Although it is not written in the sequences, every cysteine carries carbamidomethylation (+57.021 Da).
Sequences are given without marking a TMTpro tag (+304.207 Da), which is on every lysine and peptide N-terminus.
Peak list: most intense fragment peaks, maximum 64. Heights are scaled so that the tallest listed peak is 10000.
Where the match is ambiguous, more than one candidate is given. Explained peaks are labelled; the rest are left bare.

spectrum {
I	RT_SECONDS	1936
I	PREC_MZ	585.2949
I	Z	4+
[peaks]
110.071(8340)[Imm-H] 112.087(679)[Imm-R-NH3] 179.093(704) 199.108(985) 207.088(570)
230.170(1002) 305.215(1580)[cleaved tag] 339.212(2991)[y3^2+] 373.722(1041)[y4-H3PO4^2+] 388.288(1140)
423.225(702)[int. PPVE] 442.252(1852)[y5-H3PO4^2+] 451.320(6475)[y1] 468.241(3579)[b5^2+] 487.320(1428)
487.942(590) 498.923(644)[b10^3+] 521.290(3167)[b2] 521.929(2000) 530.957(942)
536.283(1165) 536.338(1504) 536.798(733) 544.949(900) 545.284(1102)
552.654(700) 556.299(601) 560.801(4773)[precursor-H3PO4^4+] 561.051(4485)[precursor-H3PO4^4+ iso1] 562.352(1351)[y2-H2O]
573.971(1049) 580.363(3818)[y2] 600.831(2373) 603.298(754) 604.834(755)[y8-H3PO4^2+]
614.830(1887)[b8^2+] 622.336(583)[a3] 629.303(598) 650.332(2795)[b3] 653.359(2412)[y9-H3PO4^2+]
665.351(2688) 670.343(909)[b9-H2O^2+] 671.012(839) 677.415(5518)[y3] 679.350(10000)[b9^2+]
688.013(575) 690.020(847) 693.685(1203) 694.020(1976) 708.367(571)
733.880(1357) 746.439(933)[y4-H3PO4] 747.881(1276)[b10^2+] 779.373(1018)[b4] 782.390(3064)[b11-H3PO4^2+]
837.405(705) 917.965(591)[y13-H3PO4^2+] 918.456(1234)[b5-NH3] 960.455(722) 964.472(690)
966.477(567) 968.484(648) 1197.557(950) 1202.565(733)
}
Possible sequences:
1) TDEERPPVEHS(+79.97)PEK | 99%
Elemental formula: C85[13C]14H159N22[15N]4O36P; Precursor error: +0.3 ppm; Share of listed intensity explained: 69%; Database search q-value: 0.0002; From protein: Transcription elongation factor A protein-like 1 (TCEAL1, Q15170); Location: 18-31; Protein's organism: Homo sapiens; Residues whose order the peaks leave open: T1-D2, P6-V8

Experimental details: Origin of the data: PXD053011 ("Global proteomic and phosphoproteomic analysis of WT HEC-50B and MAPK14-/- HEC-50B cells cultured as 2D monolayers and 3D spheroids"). Species of origin: Homo sapiens. The study asks how 3D spheroid culture, which mimics malignant peritoneal effusion, changes the proteome and phosphoproteome of high grade endometrial carcinoma cells, and whether the kinase MAPK14 (p38a) is needed for these changes. Wild type and MAPK14 knockout HEC-50B cells were grown as 2D monolayers or 3D spheroids for 12 days in biological triplicate, then TMTpro 16plex labelled and pooled. These runs are the phosphopeptide-enriched fractions of the pooled plex. Sample details: strain: HEC-50B; material: cells; time: 12 days culture; extract: phosphopeptides (Fe-NTA enrichment); mixed conditions: wild type and MAPK14 knockout, 2D monolayer and 3D spheroid; fraction: 4. The peptides come from proteins digested with trypsin. Spectra from Orbitrap Exploris 480, fragmentation method HCD.